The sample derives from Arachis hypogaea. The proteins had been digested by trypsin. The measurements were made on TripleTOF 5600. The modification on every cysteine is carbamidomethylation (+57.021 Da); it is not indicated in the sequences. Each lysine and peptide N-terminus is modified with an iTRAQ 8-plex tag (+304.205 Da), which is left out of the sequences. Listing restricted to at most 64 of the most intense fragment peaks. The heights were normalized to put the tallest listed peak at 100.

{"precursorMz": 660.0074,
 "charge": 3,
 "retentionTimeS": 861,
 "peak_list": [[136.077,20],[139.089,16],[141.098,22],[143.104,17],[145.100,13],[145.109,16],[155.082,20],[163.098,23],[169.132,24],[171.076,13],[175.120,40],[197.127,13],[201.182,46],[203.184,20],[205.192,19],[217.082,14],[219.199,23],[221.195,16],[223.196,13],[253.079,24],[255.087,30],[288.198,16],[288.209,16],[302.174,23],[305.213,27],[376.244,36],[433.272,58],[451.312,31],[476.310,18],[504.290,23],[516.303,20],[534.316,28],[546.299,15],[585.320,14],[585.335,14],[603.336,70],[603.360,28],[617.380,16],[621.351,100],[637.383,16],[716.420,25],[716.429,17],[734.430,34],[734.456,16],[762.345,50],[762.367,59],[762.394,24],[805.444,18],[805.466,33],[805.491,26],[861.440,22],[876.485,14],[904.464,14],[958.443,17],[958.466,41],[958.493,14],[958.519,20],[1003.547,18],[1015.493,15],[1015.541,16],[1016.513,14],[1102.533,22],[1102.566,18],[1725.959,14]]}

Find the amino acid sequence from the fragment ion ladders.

The 3+ precursor ion, m/z 660.0074, has neutral mass 1977.000 Da.

Here is the y series, read from the C-terminus and starting from water plus a proton (19.018):
y1 175.120: +156.102 = R
y2 288.198: +113.078 = L/I
y4 546.299: +258.101 = maybe E + E
y6 762.367: +216.068 = a gap that could be D + T, or E + S
y7 861.440: +99.073 = V
y8 958.493: +97.053 = P
y10 1102.533: +144.040 = a gap that could be G + S
Whole peptide (MH+) minus the last y ion: 875.47 = residues left unassigned

b ions, from the N-terminus, starting at a proton (1.007):
b1 376.244: +375.237 = A with the terminal +304.21
b2 433.272: +57.028 = G
b3 534.316: +101.044 = T
b4 621.351: +87.035 = S
b5 734.430: +113.079 = L/I
b6 805.466: +71.036 = A

Across the two ladders, b 805.466 to the complement of y 1102.533: 71.02 = A

These steps get as far as AGTSLAA[gap 144.040]PV[gap 216.068][gap 258.101]LR, leaving the gaps open. L is written for L/I.

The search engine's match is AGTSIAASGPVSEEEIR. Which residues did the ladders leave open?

SG accounts for the 144.040 gap (calc. 144.053).
SE accounts for the 216.068 gap (calc. 216.075).
EE accounts for the 258.101 gap (calc. 258.085).
The whole peptide comes to 1977.032 Da, against 1977.000 measured.

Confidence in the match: firm, 99%
Peak labels: 175.120 y1 +R, 288.198 y2 +I, 546.299 y4 +EE, 762.367 y6 +SE, 861.440 y7 +V, 958.493 y8 +P, 1015.493 y9 +G, 1102.533 y10 +S, 376.244 b1 +A, 433.272 b2 +G, 534.316 b3 +T, 621.351 b4 +S, 734.430 b5 +I, 805.466 b6 +A, 516.303 b3-H2O, 603.336 b4-H2O, 716.429 b5-H2O, 305.213 cleaved tag